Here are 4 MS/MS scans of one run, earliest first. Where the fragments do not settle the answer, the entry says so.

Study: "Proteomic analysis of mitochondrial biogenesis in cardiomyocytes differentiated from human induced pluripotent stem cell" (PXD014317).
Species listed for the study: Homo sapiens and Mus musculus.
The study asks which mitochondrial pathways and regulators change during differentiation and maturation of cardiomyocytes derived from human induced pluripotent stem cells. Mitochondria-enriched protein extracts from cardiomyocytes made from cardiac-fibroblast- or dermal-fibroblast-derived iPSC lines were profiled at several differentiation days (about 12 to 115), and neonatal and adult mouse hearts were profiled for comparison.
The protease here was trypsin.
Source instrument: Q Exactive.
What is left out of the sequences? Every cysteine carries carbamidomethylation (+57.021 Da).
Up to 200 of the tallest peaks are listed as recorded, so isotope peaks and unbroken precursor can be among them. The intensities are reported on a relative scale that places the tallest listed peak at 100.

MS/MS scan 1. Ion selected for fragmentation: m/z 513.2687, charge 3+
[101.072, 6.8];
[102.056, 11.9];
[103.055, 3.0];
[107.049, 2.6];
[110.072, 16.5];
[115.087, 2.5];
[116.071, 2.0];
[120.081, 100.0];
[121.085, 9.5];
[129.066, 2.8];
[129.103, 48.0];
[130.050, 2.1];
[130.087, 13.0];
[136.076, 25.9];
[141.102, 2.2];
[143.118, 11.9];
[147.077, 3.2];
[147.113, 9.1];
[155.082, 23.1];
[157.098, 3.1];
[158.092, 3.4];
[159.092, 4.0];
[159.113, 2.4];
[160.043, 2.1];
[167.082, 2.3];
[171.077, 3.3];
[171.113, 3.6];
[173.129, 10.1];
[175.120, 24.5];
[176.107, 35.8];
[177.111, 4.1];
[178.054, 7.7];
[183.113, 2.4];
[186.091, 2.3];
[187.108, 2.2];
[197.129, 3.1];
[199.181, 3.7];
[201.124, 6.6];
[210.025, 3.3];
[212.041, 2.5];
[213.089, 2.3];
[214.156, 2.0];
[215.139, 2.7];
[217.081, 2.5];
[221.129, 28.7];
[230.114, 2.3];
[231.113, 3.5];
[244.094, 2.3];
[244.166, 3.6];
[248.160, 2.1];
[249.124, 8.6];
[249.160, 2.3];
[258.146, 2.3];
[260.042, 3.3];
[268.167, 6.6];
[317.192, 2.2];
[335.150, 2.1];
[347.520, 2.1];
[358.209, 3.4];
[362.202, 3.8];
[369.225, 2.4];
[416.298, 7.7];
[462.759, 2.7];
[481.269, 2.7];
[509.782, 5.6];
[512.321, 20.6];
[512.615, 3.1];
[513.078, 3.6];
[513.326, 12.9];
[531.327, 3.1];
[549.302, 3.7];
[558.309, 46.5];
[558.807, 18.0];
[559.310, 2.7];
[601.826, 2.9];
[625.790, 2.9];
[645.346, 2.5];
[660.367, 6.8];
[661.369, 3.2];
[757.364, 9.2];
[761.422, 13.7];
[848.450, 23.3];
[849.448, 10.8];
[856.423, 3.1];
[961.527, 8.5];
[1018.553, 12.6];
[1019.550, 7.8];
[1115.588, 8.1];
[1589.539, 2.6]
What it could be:
- FTSSPGLSTEDLKR 0.99
Mods: none; Chemical formula: C66H108N18O24; Precursor mass error: +3.8 ppm; Bonds covered: 11 of 13
Fragment matches:
120.081,Imm-F
558.309,y10^2
221.129,a2
175.120,y1
848.450,y7
155.082,int PG
558.807,y10^2 13C
761.422,y6
1018.553,y9
102.056,Imm-E
143.118,int GL-CO
849.448,y7 13C
173.129,int LS-CO
121.085,Imm-F 13C
249.124,b2
961.527,y8
1019.550,y9 13C
416.298,y3
660.367,y5
201.124,int LS
268.167,int PGL
509.782,y9^2
549.302,y10-H2O^2
171.113,int GL
231.113,b2-H2O
158.092,y1-NH3
661.369,y5 13C
531.327,y4
601.826,y11^2
559.310,y10^2 13C2
481.269,y8^2
645.346,y12^2
183.113,int LS-H2O
258.146,int GLS

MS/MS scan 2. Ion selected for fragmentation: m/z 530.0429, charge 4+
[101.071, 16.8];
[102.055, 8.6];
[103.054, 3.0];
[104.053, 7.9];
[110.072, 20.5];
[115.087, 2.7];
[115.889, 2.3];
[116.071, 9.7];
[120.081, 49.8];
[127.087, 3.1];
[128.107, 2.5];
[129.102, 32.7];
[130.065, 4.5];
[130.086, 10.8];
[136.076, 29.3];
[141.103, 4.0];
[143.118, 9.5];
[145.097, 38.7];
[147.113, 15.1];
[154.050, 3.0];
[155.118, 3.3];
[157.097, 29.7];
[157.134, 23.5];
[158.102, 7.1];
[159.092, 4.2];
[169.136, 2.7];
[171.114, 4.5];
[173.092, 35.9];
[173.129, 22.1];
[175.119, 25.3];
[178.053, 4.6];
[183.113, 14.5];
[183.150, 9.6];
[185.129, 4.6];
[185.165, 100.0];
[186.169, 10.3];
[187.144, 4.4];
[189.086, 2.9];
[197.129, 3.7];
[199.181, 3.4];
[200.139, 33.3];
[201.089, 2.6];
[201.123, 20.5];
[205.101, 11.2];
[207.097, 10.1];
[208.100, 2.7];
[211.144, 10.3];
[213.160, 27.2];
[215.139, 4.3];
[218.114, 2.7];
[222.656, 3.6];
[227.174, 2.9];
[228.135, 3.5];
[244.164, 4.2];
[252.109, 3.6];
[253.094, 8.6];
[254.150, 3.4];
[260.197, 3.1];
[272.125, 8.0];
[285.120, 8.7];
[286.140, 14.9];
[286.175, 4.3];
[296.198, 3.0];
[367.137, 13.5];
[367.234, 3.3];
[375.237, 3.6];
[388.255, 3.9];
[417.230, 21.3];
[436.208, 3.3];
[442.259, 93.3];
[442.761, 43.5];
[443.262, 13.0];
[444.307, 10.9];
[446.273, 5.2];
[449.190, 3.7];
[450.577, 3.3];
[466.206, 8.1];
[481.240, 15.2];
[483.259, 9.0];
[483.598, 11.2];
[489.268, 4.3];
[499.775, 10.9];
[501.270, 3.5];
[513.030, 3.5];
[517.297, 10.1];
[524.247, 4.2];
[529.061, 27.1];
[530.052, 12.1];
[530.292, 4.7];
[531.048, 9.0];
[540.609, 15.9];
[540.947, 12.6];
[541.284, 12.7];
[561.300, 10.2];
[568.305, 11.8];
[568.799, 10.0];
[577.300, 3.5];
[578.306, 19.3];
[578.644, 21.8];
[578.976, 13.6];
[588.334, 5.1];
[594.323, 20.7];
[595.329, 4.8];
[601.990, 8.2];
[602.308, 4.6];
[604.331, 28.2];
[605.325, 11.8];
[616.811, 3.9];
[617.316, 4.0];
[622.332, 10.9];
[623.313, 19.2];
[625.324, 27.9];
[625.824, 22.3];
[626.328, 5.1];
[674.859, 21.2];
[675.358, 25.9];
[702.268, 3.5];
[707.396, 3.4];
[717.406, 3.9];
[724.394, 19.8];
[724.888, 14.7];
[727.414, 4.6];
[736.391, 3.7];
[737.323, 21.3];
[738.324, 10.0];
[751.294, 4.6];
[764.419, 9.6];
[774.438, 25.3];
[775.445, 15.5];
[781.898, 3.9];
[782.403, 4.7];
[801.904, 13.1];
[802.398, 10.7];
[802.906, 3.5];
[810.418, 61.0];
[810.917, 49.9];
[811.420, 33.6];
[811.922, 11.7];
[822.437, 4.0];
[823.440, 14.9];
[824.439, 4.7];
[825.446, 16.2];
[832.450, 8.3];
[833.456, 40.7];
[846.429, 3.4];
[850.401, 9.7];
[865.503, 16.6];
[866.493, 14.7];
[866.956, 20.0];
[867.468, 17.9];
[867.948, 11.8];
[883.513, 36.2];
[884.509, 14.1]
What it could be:
- LVTAIGDVVNHDPAVGDRLR 0.99
Mods: none; Chemical formula: C91H153N29O29; Precursor mass error: +1.7 ppm; Bonds covered: 13 of 19; Protein's organism: Homo sapiens
Fragment matches:
185.165,a2
442.259,y8^2
810.418,y15^2
810.917,y15^2 13C
442.761,y8^2 13C
883.513,y8
811.420,y15^2 13C2
625.324,y11^2
213.160,b2
675.358,y12^2 13C
175.119,y1
625.824,y11^2 13C
578.644,y16^3 13C
674.859,y12^2
110.072,Imm-H
866.956,y16^2
724.394,y13^2
578.306,y16^3
865.503,y8-H2O
540.609,y15^3
286.140,int IGD
866.493,y8-NH3
884.509,y8 13C
578.976,y16^3 13C2
367.137,int NHD
801.904,y15-NH3^2
443.262,y8^2 13C2
541.284,y15^3 13C2
540.947,y15^3 13C
568.305,y10^2
811.922,y15^2 13C3
483.598,y13^3 13C
499.775,y9^2
444.307,y3
802.398,y15-NH3^2 13C
186.169,a2 13C
483.259,y13^3
601.990,y17^3
466.206,int VNHD
272.125,int GDV
626.328,y11^2 13C2
782.403,y14^2 13C
286.175,int TAI
617.316,y11-NH3^2 13C
616.811,y11-NH3^2
781.898,y14^2
222.656,y3^2
228.135,int AVG
802.906,y15-NH3^2 13C2
367.234,b4-H2O
296.198,b3-H2O

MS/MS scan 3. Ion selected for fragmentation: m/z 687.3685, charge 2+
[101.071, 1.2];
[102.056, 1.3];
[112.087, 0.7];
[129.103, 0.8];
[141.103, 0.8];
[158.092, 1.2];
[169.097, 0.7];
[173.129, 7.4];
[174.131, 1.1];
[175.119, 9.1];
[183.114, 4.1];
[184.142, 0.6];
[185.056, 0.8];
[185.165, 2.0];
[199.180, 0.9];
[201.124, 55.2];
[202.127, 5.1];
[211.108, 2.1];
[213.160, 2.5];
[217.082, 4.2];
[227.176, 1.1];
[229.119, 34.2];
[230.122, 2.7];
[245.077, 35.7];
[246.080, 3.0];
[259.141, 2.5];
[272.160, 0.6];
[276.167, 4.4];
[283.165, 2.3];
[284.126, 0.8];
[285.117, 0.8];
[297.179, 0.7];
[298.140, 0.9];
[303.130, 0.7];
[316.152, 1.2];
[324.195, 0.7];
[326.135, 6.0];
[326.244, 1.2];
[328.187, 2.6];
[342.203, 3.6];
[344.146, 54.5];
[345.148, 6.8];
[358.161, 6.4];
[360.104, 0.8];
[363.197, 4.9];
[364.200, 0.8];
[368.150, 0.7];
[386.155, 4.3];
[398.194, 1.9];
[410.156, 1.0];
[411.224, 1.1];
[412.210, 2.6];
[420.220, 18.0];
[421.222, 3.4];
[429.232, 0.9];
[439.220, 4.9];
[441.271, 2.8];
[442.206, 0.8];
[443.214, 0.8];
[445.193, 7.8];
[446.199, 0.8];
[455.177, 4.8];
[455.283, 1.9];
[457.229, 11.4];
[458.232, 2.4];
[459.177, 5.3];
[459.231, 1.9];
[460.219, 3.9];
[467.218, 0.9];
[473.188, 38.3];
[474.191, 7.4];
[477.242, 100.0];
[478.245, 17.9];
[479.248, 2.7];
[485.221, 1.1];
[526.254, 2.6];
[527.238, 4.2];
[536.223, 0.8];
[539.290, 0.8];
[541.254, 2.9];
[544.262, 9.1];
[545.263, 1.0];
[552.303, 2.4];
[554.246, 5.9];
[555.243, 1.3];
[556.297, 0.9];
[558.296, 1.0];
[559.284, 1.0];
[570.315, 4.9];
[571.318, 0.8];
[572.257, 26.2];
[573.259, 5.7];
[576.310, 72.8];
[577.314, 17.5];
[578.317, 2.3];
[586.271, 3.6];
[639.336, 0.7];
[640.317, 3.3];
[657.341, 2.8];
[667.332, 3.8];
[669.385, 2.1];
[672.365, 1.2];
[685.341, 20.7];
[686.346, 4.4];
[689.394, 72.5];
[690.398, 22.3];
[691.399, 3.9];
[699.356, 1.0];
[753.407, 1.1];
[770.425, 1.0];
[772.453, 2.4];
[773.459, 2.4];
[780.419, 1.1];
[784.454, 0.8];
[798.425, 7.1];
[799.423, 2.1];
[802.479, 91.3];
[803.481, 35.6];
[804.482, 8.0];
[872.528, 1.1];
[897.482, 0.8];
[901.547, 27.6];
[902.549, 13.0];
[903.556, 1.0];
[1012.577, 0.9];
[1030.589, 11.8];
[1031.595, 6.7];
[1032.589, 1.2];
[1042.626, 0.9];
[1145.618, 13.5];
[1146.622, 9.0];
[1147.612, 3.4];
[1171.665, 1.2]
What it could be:
- RHDYLLSKGER 0.55
- RHYDLLSKGER 0.35
Fragment matches, assuming the first:
802.479,y7
576.310,y5
689.394,y6
803.481,y7 13C
572.257,b4
690.398,y6 13C
685.341,b5
577.314,y5 13C
544.262,a4
175.119,y1
804.482,y7 13C2
798.425,b6
554.246,b4-H2O
573.259,b4 13C
686.346,b5 13C
691.399,y6 13C2
667.332,b5-H2O
578.317,y5 13C2
799.423,b6 13C
102.056,Imm-E
158.092,y1-NH3
672.365,y6-NH3
780.419,b6-H2O
559.284,y5-NH3
558.296,y5-H2O
545.263,a4 13C
112.087,Imm-R-NH3

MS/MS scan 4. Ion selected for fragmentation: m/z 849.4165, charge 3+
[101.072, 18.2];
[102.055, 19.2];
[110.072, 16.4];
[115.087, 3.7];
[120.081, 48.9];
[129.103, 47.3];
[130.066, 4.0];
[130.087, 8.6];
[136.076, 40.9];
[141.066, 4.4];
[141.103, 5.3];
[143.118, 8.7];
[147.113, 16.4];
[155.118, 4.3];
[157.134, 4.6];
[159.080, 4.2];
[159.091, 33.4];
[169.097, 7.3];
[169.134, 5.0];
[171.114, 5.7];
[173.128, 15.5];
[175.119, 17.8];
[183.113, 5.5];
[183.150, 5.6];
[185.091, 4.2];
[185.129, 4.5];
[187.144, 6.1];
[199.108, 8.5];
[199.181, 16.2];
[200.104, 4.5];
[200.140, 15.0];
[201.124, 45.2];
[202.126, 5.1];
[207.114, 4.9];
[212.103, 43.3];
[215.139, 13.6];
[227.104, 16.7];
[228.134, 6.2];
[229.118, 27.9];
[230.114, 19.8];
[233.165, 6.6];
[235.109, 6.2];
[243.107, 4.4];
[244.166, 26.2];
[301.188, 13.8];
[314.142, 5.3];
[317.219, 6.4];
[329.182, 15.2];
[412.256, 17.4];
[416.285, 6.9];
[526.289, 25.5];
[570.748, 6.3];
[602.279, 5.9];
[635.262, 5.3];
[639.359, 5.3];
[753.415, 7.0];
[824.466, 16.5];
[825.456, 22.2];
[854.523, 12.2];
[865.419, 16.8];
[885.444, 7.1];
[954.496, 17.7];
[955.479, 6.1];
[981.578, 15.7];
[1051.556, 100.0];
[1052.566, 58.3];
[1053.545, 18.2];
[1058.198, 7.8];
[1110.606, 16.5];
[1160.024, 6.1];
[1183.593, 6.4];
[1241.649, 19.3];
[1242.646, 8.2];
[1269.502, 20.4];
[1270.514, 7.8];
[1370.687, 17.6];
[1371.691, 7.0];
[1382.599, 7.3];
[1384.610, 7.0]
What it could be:
- RVFIM[Oxidation]DSCDELIPEYLNFIR 0.90
Mods: oxidation on M5; Chemical formula: C114H176N28O34S2; Precursor mass error: -2.7 ppm; Bonds covered: 8 of 19
Fragment matches:
1051.556,y8
1052.566,y8 13C
120.081,b2-NH3^2
136.076,Imm-Y
526.289,y8^2
825.456,y6
1269.502,b10
102.055,Imm-E
175.119,y1
954.496,y7
865.419,b7
1270.514,b10 13C
1382.599,b11
570.748,b9^2
639.359,y10^2
635.262,b10^2